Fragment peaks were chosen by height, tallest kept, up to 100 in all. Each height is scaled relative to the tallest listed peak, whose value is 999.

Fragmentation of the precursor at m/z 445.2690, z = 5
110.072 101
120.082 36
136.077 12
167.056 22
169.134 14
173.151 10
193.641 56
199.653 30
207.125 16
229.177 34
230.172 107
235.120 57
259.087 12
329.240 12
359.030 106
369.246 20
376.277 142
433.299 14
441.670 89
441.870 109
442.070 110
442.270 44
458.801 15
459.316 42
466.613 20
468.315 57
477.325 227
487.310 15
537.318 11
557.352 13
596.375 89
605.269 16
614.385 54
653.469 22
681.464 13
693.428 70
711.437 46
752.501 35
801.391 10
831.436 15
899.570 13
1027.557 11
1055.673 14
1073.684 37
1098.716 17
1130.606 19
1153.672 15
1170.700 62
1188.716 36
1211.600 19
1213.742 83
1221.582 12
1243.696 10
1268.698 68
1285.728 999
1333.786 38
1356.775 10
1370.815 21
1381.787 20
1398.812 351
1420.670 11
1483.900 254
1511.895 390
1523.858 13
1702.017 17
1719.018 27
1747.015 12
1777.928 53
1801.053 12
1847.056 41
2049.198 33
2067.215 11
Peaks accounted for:
376.277 → y1
477.325 → y2
614.385 → y3
711.437 → y4
193.641 → b1²⁺
681.464 → b4
752.501 → b5
899.570 → b6
1055.673 → b7
1170.700 → b8
1285.728 → b9
1398.812 → b10
1511.895 → b11
1847.056 → b14
459.316 → y2-H2O
596.375 → y3-H2O
693.428 → y4-H2O
1523.858 → y11-H2O
468.315 → b2-NH3
1153.672 → b8-NH3
1268.698 → b9-NH3
1381.787 → b10-NH3
653.469 → a4
1370.815 → a10
1483.900 → a11
441.670 → parent-H2O⁵⁺
441.870 → parent-NH3⁵⁺
207.125 → PH-CO internal
235.120 → PH internal
110.072 → Imm-H
120.082 → Imm-F
230.172 → cleaved tag
442.070 → parent-NH3⁵⁺ isotope
442.270 → parent-NH3⁵⁺ 2nd isotope
Top hit: [TMT6plex]-RVPVAFRDDLLPHTK[TMT6plex]
Chance of being right: 99%
Other contenders: -
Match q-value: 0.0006
Measured neutral mass: 2221.309 Da

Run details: The sample was prepared from Cupriavidus necator H16. Proteins were digested with trypsin. The instrument was Q Exactive. Multiply charged fragments may be listed at their singly charged m/z, since the data were charge-deconvoluted.